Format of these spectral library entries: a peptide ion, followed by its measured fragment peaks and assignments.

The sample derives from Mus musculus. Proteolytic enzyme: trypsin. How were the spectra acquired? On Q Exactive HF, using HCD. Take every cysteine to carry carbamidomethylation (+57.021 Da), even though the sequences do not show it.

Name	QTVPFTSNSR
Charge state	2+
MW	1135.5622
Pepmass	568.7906
                m/z  relative abundance          annotation
           1008.513                   3                  y9
           1001.454                   4
            991.467                   3
            934.446                   4
            907.465                  13                  y8
            818.438                   8
            808.396                 100                  y7
            805.406                  12
            791.374                   6              y7-NH3
            790.383                   5              y7-H2O
            711.343                  18                  y6
            693.332                   4              y6-H2O
            603.346                   4
            588.347                   8
            564.274                  23                  y5
            552.283                   9
            551.297                   7
            547.249                   4              y5-NH3
            488.321                   8
            463.226                   7                  y4
            423.203                   3
            346.176                   3            int(PFT)
            329.181                   4                  b3
            311.172                  12              b3-H2O
            303.309                   4
            294.181                  12
            294.145                   3
            293.161                   9
            276.134                   4
            271.177                   3
            270.109                   3
            266.150                   3
            265.165                   3
            258.124                   6
            252.109                   6
            248.140                   9
            245.128                   5             int(PF)
            231.113                   4
            230.129                   8
            230.114                  12                  b2
            217.134                  16          int(PF-CO)
            213.087                   8              b2-NH3
            212.103                  31              b2-H2O
            209.920                   3
            204.135                   3
            202.119                   4                  a2
            195.077                  12
            194.093                  27
            185.092                  10
            184.108                  13
            178.065                   6
            175.119                  19                  y1
            169.061                   3
            168.077                   5
            167.082                   4
            158.093                   6              y1-NH3
            147.113                  10
            141.066                   4
            140.071                  11
            136.076                   4
            130.086                   6
            129.103                  21
            120.081                  21              imm(F)
            110.072                   8
END
Confidence: very high

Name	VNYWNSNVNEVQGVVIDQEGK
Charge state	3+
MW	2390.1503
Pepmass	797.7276
                m/z  relative abundance          annotation
           1181.596                  92
           1084.537                  18
           1072.559                  18                 y10
           1055.537                  46             y10-NH3
            977.449                  13                  b8
            944.508                  74                  y9
            938.373                  22
            887.482                  15                  y8
            878.375                  17                  b7
            874.402                  18
            861.351                  14              b7-NH3
            788.416                  77                  y7
            781.352                  24
            726.394                  23
            689.347                  66                  y6
            591.301                  23
            576.263                  79                  y5
            518.239                  19
            464.193                  14            int(NYW)
            461.236                  36                  y4
            444.210                  34              y4-NH3
            443.224                  23              y4-H2O
            415.193                  16           int(NSNV)
            377.182                  44                  b3
            373.135                  14            int(DQE)
            367.197                  18
            357.176                  15            int(EVQ)
            343.161                  20            int(VNE)
            339.202                  16
            333.176                  20                  y3
            315.166                  31              y3-H2O
            307.142                  16
            303.310                  19
            302.150                  20
            285.155                  23            int(VQG)
            285.119                  24
            268.129                  13
            267.108                  23
            258.108                  13             int(QE)
            244.093                  52             int(NE)
            240.135                  13
            228.134                  14             int(VQ)
            226.082                  14         int(NE-H2O)
            216.098                  43          int(NE-CO)
            214.119                 100                  b2
            213.160                  15             int(VI)
            211.144                  13
            204.135                  38                  y2
            202.082                  19             int(NS)
            197.092                  20              b2-NH3
            186.124                  17                  a2
            186.087                  17             int(QG)
            185.165                  26          int(VI-CO)
            183.113                  14
            175.119                  25
            169.097                  17
            159.091                  21              imm(W)
            147.113                  31                  y1
            143.118                  18
            136.076                  46              imm(Y)
            130.086                  13              y1-NH3
            129.102                  62              y1-H2O
            120.081                  24
            110.072                  15
END
Confidence: very high

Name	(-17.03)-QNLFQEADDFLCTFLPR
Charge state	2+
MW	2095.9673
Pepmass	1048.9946
                m/z  relative abundance          annotation
           1828.796                  16
           1354.644                  48                 y11
           1283.608                  17                 y10
           1205.178                  14
           1168.582                  18                  y9
            859.264                  15
            793.403                  28                  y6
            743.334                  30                  b6
            633.370                  18                  y5
            602.447                  15
            559.766                  15
            532.323                  17                  y4
            486.234                  32                  b4
            458.240                  15                  a4
            435.352                  15
            426.234                  16
            387.602                  14
            385.256                  37                  y3
            368.226                  13              y3-NH3
            339.167                  76                  b3
            331.680                  13
            311.172                  25                  a3
            303.317                  27
            303.303                  41
            276.134                  30             int(FQ)
            272.172                  89                  y2
            258.109                  20             int(QE)
            255.145                  20              y2-NH3
            228.871                  13
            198.865                  13
            175.119                  54                  y1
            173.311                  15
            157.134                  28
            154.510                  11
            132.354                  13
            129.102                  17
            126.905                  12
            120.081                 100              imm(F)
            113.353                  11
END
Confidence: very high